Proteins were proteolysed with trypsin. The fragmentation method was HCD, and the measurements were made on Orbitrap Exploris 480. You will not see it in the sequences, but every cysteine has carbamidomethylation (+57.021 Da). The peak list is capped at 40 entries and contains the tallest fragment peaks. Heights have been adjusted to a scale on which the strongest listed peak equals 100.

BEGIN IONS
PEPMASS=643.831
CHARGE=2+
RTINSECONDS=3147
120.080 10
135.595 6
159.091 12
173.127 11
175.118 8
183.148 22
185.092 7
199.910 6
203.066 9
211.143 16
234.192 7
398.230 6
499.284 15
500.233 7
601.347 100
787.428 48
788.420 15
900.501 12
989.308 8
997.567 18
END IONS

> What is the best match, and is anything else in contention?
SDSPLWPMVVR - almost certain

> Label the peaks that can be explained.
175.118: y1, 601.347: y5, 787.428: y6, 997.567: y8, 499.284: y8++, 203.066: b2, 500.233: b5, 183.148: int PL-CO, 185.092: int SP, 211.143: int PL, 159.091: W immonium

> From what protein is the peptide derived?
Retinoblastoma-like protein homolog lin-35 (lin-35, G5EDT1), residues 683 to 693.

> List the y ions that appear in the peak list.
y1, y5, y6 and y8.

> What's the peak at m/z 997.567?
Ion y8 is the peak at m/z 997.567: the last 8 residues (PLWPMVVR), charge 1+.

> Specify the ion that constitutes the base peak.
m/z 601.347 represents y5, namely the last 5 residues (PMVVR), charge 1+.